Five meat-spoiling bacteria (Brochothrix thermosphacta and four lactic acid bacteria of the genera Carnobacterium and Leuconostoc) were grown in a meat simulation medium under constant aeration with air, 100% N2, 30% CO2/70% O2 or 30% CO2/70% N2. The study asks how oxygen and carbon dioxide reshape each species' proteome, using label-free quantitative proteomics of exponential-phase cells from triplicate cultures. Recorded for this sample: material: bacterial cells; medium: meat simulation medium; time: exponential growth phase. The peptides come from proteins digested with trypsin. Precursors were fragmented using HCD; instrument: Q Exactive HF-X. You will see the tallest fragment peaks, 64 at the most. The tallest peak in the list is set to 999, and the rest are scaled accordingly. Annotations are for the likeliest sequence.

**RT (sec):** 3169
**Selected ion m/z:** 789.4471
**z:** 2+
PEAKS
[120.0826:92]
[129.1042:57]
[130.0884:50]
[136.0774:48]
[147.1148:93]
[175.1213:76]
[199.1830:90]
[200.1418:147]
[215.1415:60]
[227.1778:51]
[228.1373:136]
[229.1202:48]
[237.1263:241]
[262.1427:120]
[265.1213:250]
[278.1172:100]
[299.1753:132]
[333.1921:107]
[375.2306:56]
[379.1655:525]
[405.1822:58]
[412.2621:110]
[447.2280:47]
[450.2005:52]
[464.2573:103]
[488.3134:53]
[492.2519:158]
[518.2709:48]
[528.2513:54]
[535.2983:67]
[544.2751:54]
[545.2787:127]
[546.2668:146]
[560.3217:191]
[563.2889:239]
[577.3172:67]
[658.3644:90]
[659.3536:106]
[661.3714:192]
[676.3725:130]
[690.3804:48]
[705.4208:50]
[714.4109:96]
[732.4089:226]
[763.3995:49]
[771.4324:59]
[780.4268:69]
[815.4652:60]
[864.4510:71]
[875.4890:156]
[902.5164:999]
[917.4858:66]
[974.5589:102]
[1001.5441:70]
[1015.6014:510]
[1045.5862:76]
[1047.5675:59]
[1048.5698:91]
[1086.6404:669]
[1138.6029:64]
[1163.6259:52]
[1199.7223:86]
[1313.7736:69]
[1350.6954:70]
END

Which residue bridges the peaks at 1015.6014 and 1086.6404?
Observed 71.0390, residue mass 71.0371, matched to alanine (A).

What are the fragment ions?
175.1213 y1
333.1921 y3
560.3217 y6
661.3714 y7
732.4089 y8
902.5164 y10
1015.6014 y11
1086.6404 y12
1199.7223 y13
1313.7736 y14
265.1213 b2
379.1655 b3
492.2519 b4
563.2889 b5
676.3725 b6
545.2787 b5-H2O
546.2668 b5-NH3
658.3644 b6-H2O
659.3536 b6-NH3
1001.5441 b10-NH3
237.1263 a2
464.2573 a4
199.1830 internal-IL-CO
200.1418 internal-NI-CO
227.1778 internal-IL
228.1373 internal-NI
278.1172 internal-YN
299.1753 internal-NIA
412.2621 internal-NIAI
136.0774 Y immonium

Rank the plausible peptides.
TYNIAILGATGAVGTR (confidence 99%)

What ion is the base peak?
The ion observed at m/z 902.5164 is y10. It represents the last 10 residues (LGATGAVGTR), charge 1+.